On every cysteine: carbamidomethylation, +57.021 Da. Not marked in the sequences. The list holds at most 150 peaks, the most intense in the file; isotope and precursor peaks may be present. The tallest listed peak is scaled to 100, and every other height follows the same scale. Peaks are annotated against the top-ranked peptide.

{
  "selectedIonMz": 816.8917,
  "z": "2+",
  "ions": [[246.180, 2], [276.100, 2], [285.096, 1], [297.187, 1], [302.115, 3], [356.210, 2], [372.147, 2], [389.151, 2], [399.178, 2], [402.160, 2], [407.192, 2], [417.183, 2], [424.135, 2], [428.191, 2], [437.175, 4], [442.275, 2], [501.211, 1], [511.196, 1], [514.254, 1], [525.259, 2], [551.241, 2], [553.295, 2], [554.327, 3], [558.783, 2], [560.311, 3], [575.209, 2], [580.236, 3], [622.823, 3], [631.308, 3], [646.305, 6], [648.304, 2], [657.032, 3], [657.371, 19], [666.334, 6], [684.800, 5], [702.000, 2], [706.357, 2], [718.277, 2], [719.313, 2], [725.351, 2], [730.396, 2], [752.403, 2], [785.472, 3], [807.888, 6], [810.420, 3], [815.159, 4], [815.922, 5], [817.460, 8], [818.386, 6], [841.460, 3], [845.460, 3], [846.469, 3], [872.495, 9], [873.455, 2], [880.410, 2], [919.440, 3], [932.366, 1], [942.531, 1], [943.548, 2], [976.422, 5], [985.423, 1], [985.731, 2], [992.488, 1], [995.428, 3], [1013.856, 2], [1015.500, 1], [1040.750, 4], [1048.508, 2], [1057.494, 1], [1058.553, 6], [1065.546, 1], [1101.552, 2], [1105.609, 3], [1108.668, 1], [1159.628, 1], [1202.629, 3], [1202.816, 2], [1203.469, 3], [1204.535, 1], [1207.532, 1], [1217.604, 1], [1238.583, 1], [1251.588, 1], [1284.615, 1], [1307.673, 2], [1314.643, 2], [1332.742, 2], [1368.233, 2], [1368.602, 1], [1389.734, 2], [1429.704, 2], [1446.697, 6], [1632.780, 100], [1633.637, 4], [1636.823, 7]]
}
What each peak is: y5 (560.311) | y6 (657.371) | y7 (785.472) | y8 (872.495) | y9 (943.548) | y10 (1058.553) | y11++ (622.823) | y12++ (666.334) | y13 (1446.697) | b2 (302.115) | b3 (389.151) | b8 (976.422) | y12-NH3 (1314.643) | parent-H2O++ (807.888) | parent (1632.780)
Proposed sequence: WDSWDASKPVTNAR
Estimated probability: 99%
Modifications: none
Calculated monoisotopic mass: 1631.7692 Da
Mass error: -0.2 ppm
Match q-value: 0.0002
Measured neutral mass: 1631.769 Da
Order not fixed by the main ion series: V10-R14

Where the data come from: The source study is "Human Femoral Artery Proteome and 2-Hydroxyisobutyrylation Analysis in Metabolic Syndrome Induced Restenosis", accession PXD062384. The sample analysed here came from Homo sapiens. Enzyme: trypsin. MS instrument: timsTOF Pro. Fragments with a clear isotope pattern were recalculated as singly charged ions.